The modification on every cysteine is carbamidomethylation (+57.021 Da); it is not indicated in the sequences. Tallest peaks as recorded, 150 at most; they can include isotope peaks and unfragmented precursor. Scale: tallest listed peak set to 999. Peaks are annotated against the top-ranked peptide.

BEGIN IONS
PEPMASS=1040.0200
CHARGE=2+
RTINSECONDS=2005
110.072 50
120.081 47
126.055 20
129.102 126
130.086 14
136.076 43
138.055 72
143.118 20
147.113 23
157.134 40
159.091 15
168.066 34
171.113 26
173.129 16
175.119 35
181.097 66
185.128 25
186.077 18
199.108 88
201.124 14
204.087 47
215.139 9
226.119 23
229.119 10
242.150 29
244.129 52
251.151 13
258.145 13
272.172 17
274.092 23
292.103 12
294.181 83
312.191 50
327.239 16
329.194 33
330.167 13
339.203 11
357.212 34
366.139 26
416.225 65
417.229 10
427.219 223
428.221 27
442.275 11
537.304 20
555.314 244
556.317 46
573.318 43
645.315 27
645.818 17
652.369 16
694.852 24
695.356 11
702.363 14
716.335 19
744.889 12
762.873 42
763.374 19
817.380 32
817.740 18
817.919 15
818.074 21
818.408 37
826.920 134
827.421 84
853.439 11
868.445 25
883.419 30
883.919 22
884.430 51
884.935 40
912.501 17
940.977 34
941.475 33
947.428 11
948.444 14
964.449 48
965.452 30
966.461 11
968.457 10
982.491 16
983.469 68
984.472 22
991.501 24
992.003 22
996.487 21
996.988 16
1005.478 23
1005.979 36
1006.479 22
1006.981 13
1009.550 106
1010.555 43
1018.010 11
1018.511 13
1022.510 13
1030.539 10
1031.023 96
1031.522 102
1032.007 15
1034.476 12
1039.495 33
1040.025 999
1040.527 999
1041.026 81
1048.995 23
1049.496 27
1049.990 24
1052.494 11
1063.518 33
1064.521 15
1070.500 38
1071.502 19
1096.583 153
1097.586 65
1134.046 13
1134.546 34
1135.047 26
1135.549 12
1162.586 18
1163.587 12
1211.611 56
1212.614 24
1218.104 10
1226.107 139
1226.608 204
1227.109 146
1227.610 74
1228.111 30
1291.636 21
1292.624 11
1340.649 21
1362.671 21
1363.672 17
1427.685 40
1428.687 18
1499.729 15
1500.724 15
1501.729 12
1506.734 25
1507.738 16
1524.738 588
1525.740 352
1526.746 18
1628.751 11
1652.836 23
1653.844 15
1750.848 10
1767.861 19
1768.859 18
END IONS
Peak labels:
- 171.113: a2
- 175.119: y1
- 181.097: b2-H2O
- 199.108: b2
- 201.124: ID-CO internal
- 215.139: TI internal
- 229.119: ID internal
- 244.129: DK internal
- 272.172: y2
- 294.181: b3-H2O
- 312.191: b3
- 329.194: y3
- 330.167: TID internal
- 357.212: IDK internal
- 427.219: b4
- 428.221: b4 isotope
- 442.275: y4
- 537.304: b5-H2O
- 555.314: b5
- 556.317: b5 isotope
- 573.318: y5
- 652.369: b6
- 702.363: y6
- 762.873: y14++
- 763.374: y14++ isotope
- 817.919: y15-H2O++
- 818.408: y15-NH3++
- 826.920: y15++
- 827.421: y15++ isotope
- 868.445: b8
- 884.430: y16++
- 884.935: y16++ isotope
- 912.501: y8
- 940.977: y17++
- 941.475: y17++ isotope
- 982.491: y18-H2O++
- 983.469: b9
- 984.472: b9 isotope
- 991.501: y18++
- 992.003: y18++ isotope
- 1009.550: y9
- 1010.555: y9 isotope
- 1031.023: precursor-H2O++
- 1031.522: precursor-H2O++ isotope
- 1040.025: precursor++
- 1040.527: precursor++ isotope
- 1041.026: precursor++ 2nd isotope
- 1052.494: b10-H2O
- 1070.500: b10
- 1071.502: b10 isotope
- 1096.583: y10
- 1097.586: y10 isotope
- 1211.611: y11
- 1212.614: y11 isotope
- 1340.649: y12
- 1427.685: y13
- 1428.687: y13 isotope
- 1506.734: b14
- 1507.738: b14 isotope
- 1524.738: y14
- 1525.740: y14 isotope
- 1526.746: y14 2nd isotope
- 1652.836: y15
- 1653.844: y15 isotope
- 1750.848: b16
- 1767.861: y16
- 1768.859: y16 isotope
Proposed peptides:
  PTIDKPSEDSPPLEMLGPR (highly likely, 90%)
Molecular formula: C90H147N23O31S
Calculated monoisotopic mass: 2078.0354 Da
Mass error: -4.8 ppm
Protein: Inter-alpha-trypsin inhibitor heavy chain H1 (ITIH1, P19827)
Residues: 622-640
Species: Homo sapiens
Neutral mass: 2078.025 Da

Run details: This one is from Homo sapiens. Plasma proteomes of obese participants were profiled longitudinally across 8 weeks of low-calorie diet weight loss and one year of weight maintenance, with seven visits per participant measured in quadruplicate. Additional deeply depleted plasma samples from healthy donors were measured to build a peptide library for identification transfer. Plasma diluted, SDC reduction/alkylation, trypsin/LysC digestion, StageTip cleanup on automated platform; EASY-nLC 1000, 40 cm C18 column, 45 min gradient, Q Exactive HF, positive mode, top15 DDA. Proteolytic enzyme: trypsin. How were the ions fragmented? By HCD.